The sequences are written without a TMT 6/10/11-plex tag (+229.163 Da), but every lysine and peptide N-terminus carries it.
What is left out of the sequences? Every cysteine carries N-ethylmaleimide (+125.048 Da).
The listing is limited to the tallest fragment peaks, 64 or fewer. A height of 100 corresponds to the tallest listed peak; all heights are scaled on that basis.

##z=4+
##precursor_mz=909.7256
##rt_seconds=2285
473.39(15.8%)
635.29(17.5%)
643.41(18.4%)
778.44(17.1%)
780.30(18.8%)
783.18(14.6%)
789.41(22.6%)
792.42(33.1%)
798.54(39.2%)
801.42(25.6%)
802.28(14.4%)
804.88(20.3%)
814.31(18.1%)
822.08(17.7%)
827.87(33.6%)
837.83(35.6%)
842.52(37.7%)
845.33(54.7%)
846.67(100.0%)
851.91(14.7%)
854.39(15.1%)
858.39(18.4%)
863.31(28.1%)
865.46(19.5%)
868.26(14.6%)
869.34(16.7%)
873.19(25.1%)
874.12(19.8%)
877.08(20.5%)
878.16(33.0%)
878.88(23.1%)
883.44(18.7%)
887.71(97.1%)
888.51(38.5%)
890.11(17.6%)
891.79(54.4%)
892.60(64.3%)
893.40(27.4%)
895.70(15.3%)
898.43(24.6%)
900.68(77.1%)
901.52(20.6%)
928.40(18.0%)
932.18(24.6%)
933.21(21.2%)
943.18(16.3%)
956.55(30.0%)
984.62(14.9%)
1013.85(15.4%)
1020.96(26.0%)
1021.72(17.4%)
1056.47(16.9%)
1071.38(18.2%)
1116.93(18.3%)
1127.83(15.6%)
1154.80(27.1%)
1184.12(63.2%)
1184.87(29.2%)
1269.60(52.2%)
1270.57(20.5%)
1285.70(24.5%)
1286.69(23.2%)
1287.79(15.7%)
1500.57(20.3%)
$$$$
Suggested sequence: GSGIVTNGSFSSSNAEGVEKPQTTPNGSLQAR
How sure: fairly high, 90%
Precursor error: +3.9 ppm
Protein's organism: Mus musculus
Residues the ladder does not order: G1-V5, T6-N7, G8-N14, V18-K20, P21-T24, P25-R32
Labelled peaks: 1184.12 -> b20++, 891.79 -> b17++, 1269.60 -> y12, 798.54 -> b15++, 842.52 -> y8, 956.55 -> y16++, 863.31 -> b16++, 1020.96 -> y17++, 932.18 -> b18-H2O++, 898.43 -> b8-NH3, 878.88 -> y23+++ or y14++, 1270.57 -> y12 13C, 858.39 -> b7, 643.41 -> b5, 635.29 -> y12++, 1056.47 -> y18++, 984.62 -> b9-H2O

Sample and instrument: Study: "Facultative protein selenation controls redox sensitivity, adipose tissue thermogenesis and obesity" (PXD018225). In terms of species, the sample is from Mus musculus. Enzyme used for proteolysis: trypsin. Acquisition: CID on LTQ Orbitrap Velos. Fragment masses are of low resolution, good to about 0.5 m/z.